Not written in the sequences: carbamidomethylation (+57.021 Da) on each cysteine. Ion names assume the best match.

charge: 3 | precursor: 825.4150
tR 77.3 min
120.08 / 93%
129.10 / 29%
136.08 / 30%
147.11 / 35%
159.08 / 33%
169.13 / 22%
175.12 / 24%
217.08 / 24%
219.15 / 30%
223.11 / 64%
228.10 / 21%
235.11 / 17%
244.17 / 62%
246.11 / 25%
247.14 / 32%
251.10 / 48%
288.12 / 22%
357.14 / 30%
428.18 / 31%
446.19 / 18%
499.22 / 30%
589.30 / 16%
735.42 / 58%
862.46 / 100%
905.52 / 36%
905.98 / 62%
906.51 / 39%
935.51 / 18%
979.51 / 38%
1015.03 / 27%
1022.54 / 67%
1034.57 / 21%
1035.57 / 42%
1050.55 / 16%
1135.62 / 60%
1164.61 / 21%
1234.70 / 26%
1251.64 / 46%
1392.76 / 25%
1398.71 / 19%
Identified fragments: 862.46: y16++, 120.08: immonium F, 1022.54: y9, 905.98: y17++, 1135.62: y10, 979.51: y18++, 147.11: y1, 159.08: b2, 428.18: b5-H2O, 499.22: b6-H2O, 357.14: b4-H2O, 129.10: y1-H2O, 1015.03: y19++, 1234.70: y11, 1392.76: y13, 246.11: b3, 217.08: internal-SE, 288.12: internal-SEA, 228.10: b3-H2O, 446.19: b5, 935.51: y8, 235.11: internal-FS, 589.30: internal-PSFSAV, 1050.55: y20++
Hits:
1) TGSEAAFSPSFSAVISTSEKETIK, 99%
Formula: C108H172N26O40; Mass error: +0.3 ppm

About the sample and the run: The sample is from Homo sapiens. Fragmented by HCD.